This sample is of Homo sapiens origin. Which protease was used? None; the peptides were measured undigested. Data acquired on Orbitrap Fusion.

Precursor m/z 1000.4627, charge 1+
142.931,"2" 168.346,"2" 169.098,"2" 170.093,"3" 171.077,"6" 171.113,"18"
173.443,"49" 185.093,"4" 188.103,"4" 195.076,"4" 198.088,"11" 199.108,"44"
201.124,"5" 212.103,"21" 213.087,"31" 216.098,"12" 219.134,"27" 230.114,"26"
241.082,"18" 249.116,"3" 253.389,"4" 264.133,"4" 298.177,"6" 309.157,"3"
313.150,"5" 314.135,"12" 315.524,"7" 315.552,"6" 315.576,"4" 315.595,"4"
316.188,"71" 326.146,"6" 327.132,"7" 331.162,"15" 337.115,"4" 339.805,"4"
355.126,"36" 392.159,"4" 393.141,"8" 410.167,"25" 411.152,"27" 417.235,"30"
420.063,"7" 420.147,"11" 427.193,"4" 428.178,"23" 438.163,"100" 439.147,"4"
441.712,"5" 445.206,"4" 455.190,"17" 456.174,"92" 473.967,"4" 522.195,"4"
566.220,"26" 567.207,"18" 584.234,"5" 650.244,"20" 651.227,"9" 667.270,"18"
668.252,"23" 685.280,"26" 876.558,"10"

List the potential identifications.
(pyro)-QENTQTPTV - 99%

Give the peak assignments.
438.16,b4-H2O
456.17,b4
316.19,y3
199.11,internal-TP
355.13,b3
213.09,a2
417.24,y4
219.13,y2
685.28,b6
230.11,internal-TQ
566.22,b5-H2O
668.25,b6-NH3
428.18,a4
212.10,internal-TQ-H2O
171.11,internal-TP-CO
241.08,b2
667.27,b6-H2O
567.21,b5-NH3
331.16,internal-TQT
216.10,internal-NT
198.09,internal-NT-H2O
327.13,a3
298.18,y3-H2O
201.12,y2-H2O
584.23,b5
313.15,internal-TQT-H2O
439.15,b4-NH3
445.21,internal-NTQT
188.10,internal-NT-CO